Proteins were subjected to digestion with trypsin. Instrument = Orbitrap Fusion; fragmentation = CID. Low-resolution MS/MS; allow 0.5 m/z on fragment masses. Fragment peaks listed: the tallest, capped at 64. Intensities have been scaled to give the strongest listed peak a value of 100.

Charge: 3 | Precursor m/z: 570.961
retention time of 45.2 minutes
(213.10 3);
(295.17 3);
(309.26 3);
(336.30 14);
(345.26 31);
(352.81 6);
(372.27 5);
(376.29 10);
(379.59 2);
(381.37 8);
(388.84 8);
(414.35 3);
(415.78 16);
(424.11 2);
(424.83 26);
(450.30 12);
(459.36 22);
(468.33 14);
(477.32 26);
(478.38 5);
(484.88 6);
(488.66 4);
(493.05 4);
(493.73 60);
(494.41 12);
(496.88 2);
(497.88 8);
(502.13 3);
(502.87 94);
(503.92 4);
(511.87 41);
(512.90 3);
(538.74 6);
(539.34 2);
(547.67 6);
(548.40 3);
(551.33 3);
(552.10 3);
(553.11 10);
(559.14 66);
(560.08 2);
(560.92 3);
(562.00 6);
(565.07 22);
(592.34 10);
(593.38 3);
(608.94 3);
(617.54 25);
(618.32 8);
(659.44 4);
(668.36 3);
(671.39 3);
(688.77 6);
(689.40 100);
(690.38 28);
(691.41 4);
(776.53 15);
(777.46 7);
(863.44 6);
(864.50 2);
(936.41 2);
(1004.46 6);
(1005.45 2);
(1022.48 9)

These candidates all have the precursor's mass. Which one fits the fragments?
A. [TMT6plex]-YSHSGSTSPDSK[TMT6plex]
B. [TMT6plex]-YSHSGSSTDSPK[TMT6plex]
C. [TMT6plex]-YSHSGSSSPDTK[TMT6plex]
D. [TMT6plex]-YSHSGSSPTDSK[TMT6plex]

C, sequence [TMT6plex]-YSHSGSSSPDTK[TMT6plex].

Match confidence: 0.99
Ion assignments:
m/z 376.29: y1
m/z 477.32: y2
m/z 592.34: y3
m/z 689.40: y4
m/z 345.26: y4++
m/z 776.53: y5
m/z 863.44: y6
m/z 309.26: b3++
m/z 381.37: b5++
m/z 424.83: b6++
m/z 468.33: b7++
m/z 1022.48: b8
m/z 511.87: b8++
m/z 668.36: b11++
m/z 671.39: y4-H2O
m/z 415.78: b6-H2O++
m/z 1004.46: b8-H2O
m/z 502.87: b8-H2O++
m/z 459.36: y2-H2O or b7-H2O++
m/z 565.07: prec-H2O+++
m/z 478.38: y2 iso1
m/z 593.38: y3 iso1
m/z 690.38: y4 iso1
m/z 777.46: y5 iso1
m/z 864.50: y6 iso1
m/z 1005.45: b8-H2O iso1